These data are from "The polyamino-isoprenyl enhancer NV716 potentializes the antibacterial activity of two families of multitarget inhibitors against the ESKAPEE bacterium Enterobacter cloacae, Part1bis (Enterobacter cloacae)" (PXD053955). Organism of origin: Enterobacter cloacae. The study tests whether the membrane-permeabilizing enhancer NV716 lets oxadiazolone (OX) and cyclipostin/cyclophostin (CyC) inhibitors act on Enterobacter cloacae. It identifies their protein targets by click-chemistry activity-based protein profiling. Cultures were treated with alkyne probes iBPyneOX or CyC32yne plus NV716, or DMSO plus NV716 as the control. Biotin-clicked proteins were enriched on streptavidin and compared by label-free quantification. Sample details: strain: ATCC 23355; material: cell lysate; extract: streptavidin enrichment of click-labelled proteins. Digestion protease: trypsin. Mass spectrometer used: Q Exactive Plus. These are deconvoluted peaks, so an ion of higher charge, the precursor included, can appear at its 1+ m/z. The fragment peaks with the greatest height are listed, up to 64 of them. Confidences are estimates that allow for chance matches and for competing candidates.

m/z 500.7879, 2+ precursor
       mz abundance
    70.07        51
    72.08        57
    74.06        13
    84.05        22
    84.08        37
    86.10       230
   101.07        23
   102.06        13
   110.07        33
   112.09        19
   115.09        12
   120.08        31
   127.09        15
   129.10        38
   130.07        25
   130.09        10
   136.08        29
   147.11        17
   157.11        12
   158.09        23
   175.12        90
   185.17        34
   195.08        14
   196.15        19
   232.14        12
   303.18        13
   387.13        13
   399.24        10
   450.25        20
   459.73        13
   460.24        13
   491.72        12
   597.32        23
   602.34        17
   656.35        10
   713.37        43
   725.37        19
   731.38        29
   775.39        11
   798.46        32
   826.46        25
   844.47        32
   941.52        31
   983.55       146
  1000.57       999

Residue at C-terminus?
It is arginine (R).

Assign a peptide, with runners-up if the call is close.
#1 RLEAWGIR	99%

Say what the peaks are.
84.05 [immonium E-H2O] | 86.10 [immonium L/I] | 102.06 [immonium E] | 112.09 [immonium R-NH3] | 157.11 [y1-H2O] | 158.09 [y1-NH3] | 175.12 [y1] | 399.24 [b3] | 602.34 [y5] | 656.35 [b5] | 713.37 [b6] | 731.38 [y6] | 798.46 [a7] | 826.46 [b7] | 844.47 [y7] | 1000.57 [prec]

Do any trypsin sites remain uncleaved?
1, C-terminal to R1.

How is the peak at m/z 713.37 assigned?
m/z 713.37 = b6; the first 6 residues (RLEAWG), charge 1+.